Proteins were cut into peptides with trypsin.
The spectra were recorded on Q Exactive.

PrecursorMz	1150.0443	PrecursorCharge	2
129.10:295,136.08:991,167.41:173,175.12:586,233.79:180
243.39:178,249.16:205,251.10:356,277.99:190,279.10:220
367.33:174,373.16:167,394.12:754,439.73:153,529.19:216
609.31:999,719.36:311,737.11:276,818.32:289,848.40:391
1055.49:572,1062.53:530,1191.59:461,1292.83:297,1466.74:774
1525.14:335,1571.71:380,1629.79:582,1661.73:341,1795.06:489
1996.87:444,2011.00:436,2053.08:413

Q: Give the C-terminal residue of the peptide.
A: R, arginine.

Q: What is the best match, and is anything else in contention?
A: YDDYLYFKETLEEAGSLSR [99%]

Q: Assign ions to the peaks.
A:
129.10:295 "none",136.08:991 "imm(Y)",167.41:173 "none",175.12:586 "y1",233.79:180 "none"
243.39:178 "none",249.16:205 "none",251.10:356 "a2",277.99:190 "none",279.10:220 "b2"
367.33:174 "none",373.16:167 "none",394.12:754 "b3",439.73:153 "none",529.19:216 "none"
609.31:999 "none",719.36:311 "y7",737.11:276 "none",818.32:289 "none",848.40:391 "y8"
1055.49:572 "none",1062.53:530 "y10",1191.59:461 "y11",1292.83:297 "none",1466.74:774 "y13"
1525.14:335 "none",1571.71:380 "none",1629.79:582 "y14",1661.73:341 "none",1795.06:489 "none"
1996.87:444 "none",2011.00:436 "none",2053.08:413 "none"